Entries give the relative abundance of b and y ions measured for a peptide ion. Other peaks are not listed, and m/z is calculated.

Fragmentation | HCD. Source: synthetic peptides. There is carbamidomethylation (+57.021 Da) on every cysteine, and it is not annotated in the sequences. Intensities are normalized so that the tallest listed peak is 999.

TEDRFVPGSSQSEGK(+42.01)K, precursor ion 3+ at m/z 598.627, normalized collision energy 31
  147.113,60 y1
  231.098,30 b2
  317.218,50 y2
  325.151,40 b5++
  359.690,20 y6++
  374.240,180 y3
  374.685,30 b6++
  403.206,20 y7++
  423.211,30 b7++
  451.722,30 b8++
  495.238,50 b9++
  502.226,80 b4
  503.282,110 y4
  523.759,559 y10++
  590.314,500 y5
  649.294,280 b5
  718.373,130 y6
  748.362,999 b6
  782.392,60 y14++
  805.405,160 y7
  846.913,10 y15++
  892.437,90 y8
  902.437,160 b8
  949.458,170 y9
  989.469,100 b9
  1046.511,230 y10
  1076.501,50 b10

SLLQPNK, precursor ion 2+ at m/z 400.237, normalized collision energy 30
  147.113,100 y1
  201.123,320 b2
  261.156,70 y2
  300.179,20 y5++
  314.207,40 b3
  358.208,999 y3
  486.267,60 y4
  599.351,440 y5
  712.435,20 y6

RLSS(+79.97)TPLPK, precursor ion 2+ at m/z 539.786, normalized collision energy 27
  147.113,50 y1
  244.166,999 y2
  270.192,30 b2
  357.250,10 y3
  361.665,20 b6++
  454.302,90 y4
  555.350,110 y5
  625.271,30 b5
  722.348,10 y6
  809.380,10 y7
  835.407,559 b7

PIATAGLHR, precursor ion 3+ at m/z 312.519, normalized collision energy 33
  156.593,150 y2++
  175.119,999 y1
  211.144,190 b2
  213.135,50 y3++
  241.645,100 y4++
  277.164,70 y5++
  282.181,140 b3
  312.178,749 y2
  327.688,60 y6++
  383.229,90 b4
  425.262,200 y3
  482.283,839 y4
  553.320,769 y5
  654.368,400 y6
  725.405,350 y7

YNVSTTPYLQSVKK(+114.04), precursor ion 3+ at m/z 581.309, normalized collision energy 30
  261.156,190 y1
  278.114,999 b2
  352.208,20 y5++
  377.182,160 b3
  389.251,310 y2
  408.751,20 y6++
  464.214,40 b4
  488.319,130 y3
  490.282,20 y7++
  538.809,659 y8++
  575.351,559 y4
  589.332,180 y9++
  639.856,20 y10++
  666.309,120 b6
  683.372,20 y11++
  703.410,390 y5
  732.906,30 y12++
  763.362,40 b7
  816.494,380 y6
  926.425,70 b8
  979.557,120 y7
  1076.610,410 y8
  1177.658,30 y9
  1278.705,20 y10

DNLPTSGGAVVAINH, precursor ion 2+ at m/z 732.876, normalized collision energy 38
  156.077,260 y1
  230.077,999 b2
  270.120,300 y2
  343.161,60 b3
  383.204,110 y3
  454.241,180 y4
  553.309,110 y5
  561.799,30 y12++
  652.378,30 y6
  723.415,10 y7
  780.436,10 y8
  837.458,40 y9
  924.490,50 y10
  1025.537,30 y11
  1122.590,50 y12

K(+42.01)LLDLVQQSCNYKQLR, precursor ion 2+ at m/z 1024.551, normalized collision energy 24
  175.119,140 y1
  284.197,150 b2
  288.203,100 y2
  416.262,350 y3
  512.308,370 b4
  544.357,130 y4
  625.392,120 b5
  724.460,350 b6
  768.901,490 y12++
  826.415,130 y13++
  882.957,739 y14++
  939.499,120 y15++
  981.493,150 y7
  1068.526,549 y8
  1196.584,589 y9
  1324.643,999 y10
  1423.711,400 y11
  1536.795,160 y12
  1651.822,100 y13
  1764.906,110 y14

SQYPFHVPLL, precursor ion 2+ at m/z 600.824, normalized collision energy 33
  132.102,80 y1
  216.098,999 b2
  245.186,50 y2
  342.239,180 y3
  379.161,100 b3
  380.674,20 b6++
  411.747,10 y7++
  430.208,20 b7++
  441.307,40 y4
  478.735,10 b8++
  578.366,30 y5
  760.341,70 b6
  822.487,120 y7
  859.410,100 b7
  985.551,110 y8
  1069.547,30 b9

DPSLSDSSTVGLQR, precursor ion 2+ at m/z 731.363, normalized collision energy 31
  175.119,140 y1
  213.087,190 b2
  300.119,420 b3
  303.178,50 y2
  413.203,70 b4
  416.262,10 y3
  473.283,270 y4
  500.235,130 b5
  572.352,110 y5
  673.399,100 y6
  673.849,20 y13++
  702.294,20 b7
  760.431,160 y7
  847.463,350 y8
  962.490,340 y9
  1049.522,999 y10
  1162.606,200 y11
  1249.638,150 y12

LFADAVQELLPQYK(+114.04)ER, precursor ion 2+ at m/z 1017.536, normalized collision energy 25
  175.119,20 y1
  261.160,20 b2
  304.162,20 y2
  447.224,30 b4
  518.261,60 b5
  546.299,50 y3
  617.329,90 b6
  709.363,40 y4
  745.388,40 b7
  794.428,10 y12++
  837.421,20 y5
  851.942,20 y13++
  874.430,110 b8
  887.460,30 y14++
  934.474,999 y6
  960.994,20 y15++
  987.515,210 b9
  1047.558,260 y7
  1100.599,180 b10
  1160.642,150 y8
  1289.685,130 y9
  1417.743,210 y10
  1516.812,50 y11
  1587.849,10 y12

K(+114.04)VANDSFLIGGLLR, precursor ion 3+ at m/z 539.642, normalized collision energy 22
  175.119,10 y1
  288.203,20 y2
  314.711,170 y6++
  365.180,20 b6++
  371.253,80 y7++
  401.287,20 y3
  438.714,70 b7++
  444.787,20 y8++
  458.309,180 y4
  495.256,260 b8++
  515.330,999 y5
  551.798,90 b9++
  580.309,40 b10++
  628.414,539 y6
  642.321,20 b5
  729.353,120 b6
  741.498,130 y7
  876.421,500 b7
  888.567,20 y8
  989.505,450 b8